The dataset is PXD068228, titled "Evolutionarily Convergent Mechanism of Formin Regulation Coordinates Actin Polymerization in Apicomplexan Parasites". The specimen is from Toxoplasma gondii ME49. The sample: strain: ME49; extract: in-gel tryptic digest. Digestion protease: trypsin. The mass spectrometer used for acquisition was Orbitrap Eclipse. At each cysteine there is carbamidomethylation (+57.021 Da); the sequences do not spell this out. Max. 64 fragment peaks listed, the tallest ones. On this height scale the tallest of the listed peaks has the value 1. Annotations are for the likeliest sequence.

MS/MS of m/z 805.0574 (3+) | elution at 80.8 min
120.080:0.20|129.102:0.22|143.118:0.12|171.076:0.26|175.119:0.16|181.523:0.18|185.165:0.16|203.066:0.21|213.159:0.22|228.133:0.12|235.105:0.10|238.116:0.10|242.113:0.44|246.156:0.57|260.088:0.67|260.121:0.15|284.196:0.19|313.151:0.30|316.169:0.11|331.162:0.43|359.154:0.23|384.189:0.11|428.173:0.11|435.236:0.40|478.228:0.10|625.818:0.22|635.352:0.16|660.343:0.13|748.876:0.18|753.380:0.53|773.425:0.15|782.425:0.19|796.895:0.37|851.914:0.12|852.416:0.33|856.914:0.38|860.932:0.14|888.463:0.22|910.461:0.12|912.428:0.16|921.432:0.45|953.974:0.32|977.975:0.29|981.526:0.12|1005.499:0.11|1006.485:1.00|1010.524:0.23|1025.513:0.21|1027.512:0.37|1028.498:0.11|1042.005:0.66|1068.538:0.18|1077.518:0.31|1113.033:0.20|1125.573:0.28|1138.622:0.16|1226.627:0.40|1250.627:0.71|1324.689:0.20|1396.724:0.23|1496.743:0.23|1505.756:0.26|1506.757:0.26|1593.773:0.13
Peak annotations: y18++ = 1006.485 | y10-NH3+ = 1250.627 | y19++ = 1042.005 | y16++ = 921.432 | b3-H2O+ = 242.113 | b4+ = 331.162 | y3+ = 435.236 | y15++ = 856.914 | y20++ = 1077.518 | b4-H2O+ = 313.151 | y17++ = 977.975 | b2-H2O+ = 171.076 | y13+ = 1496.743 | y8+ = 1010.524 | y10-NH3++ = 625.818 | imm F = 120.080 | y21++ = 1113.033 | y11+ = 1324.689 | y6+ = 782.425 | y13++ = 748.876 | y16-H2O++ = 912.428 | y1+ = 175.119 | y9+ = 1138.622 | y5+ = 635.352 | b3+ = 260.121 | y14-H2O+ = 1593.773 | b5-H2O+ = 384.189
Possible sequences: {"STAAAGLETDGDGEKDLFSIPYR": "99%"}
Modified residues: none
Chemical formula: C104H161N27O39
Calculated mass: 2412.1445 Da
Cleavages seen: 15 of 22
From protein: Bestrophin (TGME49_319620, A0A125YV75)
Protein positions: 519-541
Taxon: Toxoplasma gondii
Neutral mass: 2412.150 Da
Residues whose order the peaks leave open: S1-T2, T9-D10, G11-D12, G13-E14, D16-L17, S19-I20, P21-Y22